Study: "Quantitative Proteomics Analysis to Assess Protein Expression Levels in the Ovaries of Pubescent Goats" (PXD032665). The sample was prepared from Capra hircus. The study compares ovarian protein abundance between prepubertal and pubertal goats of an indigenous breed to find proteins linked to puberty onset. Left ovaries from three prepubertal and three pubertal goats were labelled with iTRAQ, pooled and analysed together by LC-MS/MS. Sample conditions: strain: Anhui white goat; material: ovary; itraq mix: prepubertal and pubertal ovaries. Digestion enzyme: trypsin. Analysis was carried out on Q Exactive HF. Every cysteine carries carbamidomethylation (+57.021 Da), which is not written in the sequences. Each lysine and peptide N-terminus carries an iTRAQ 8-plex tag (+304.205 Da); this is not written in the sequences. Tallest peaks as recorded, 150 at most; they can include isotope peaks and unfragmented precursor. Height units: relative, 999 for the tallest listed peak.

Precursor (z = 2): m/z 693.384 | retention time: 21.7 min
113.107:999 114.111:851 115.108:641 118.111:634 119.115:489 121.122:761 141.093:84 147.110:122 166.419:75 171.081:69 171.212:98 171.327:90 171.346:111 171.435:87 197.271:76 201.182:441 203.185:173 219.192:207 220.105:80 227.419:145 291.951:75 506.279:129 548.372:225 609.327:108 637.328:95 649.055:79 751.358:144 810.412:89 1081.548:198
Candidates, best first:
1. SNMGGSPK, 95%
Chemical formula: C44[13C]14H100N16[15N]2O18S
Share of listed intensity explained: 69%
Cleavages seen: 4 of 7
Measured neutral mass: 1384.753 Da
Order taken from the database: S1-N2, P7-K8
Matched peaks: y2 at 548.372, b2 at 506.279, b3 at 637.328, b5 at 751.358, a3 at 609.327, reporter ion at 113.107, reporter ion at 114.111, reporter ion at 115.108, reporter ion at 118.111, reporter ion at 119.115, reporter ion at 121.122